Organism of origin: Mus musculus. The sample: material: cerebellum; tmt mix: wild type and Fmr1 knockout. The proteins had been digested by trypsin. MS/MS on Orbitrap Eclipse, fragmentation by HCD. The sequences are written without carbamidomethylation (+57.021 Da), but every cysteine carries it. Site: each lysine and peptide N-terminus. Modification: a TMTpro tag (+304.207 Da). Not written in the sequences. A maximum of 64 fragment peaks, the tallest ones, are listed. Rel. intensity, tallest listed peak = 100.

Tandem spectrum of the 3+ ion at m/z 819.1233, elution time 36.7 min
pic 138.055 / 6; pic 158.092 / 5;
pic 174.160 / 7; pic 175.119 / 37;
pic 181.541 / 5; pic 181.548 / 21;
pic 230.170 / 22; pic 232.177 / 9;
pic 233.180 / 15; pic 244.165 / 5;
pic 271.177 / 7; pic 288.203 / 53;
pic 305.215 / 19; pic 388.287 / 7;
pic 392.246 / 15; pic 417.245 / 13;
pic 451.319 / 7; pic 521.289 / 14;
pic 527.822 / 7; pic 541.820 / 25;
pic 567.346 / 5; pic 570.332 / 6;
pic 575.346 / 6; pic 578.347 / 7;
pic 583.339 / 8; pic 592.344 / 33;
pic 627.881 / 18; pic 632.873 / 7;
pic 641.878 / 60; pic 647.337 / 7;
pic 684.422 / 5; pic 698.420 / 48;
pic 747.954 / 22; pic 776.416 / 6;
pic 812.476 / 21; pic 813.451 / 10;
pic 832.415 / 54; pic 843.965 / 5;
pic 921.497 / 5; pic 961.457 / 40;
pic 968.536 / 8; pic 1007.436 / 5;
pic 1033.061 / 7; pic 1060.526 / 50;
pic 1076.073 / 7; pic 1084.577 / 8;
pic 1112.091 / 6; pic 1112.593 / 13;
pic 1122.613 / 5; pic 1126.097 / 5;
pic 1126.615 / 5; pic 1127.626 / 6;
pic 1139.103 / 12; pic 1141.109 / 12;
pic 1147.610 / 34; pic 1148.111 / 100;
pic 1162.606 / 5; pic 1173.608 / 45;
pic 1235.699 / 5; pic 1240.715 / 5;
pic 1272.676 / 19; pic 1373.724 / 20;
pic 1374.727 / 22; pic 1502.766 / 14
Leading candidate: SEKETVIVEGQTEEIR - 0.99
Share of listed intensity explained: 63%
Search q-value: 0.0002
Protein: Neurofilament heavy polypeptide (Nefh, P19246)
Observed mass: 2454.348 Da
Assignments: 175.119 [y1]; 288.203 [y2]; 417.245 [y3]; 647.337 [y5]; 832.415 [y7]; 961.457 [y8]; 1060.526 [y9]; 1173.608 [y10]; 1272.676 [y11]; 1373.724 [y12]; 1502.766 [y13]; 392.246 [b1]; 521.289 [b2]; 541.820 [b4 2+]; 592.344 [b5 2+]; 641.878 [b6 2+]; 698.420 [b7 2+]; 747.954 [b8 2+]; 812.476 [b9 2+]; 1084.577 [b14 2+]; 158.092 [y1-NH3]; 271.177 [y2-NH3]; 583.339 [b5-H2O 2+]; 632.873 [b6-H2O 2+]; 1076.073 [b14-NH3 2+]; 813.451 [prec-NH3 3+]; 305.215 [cleaved tag]; 1374.727 [y12 iso1]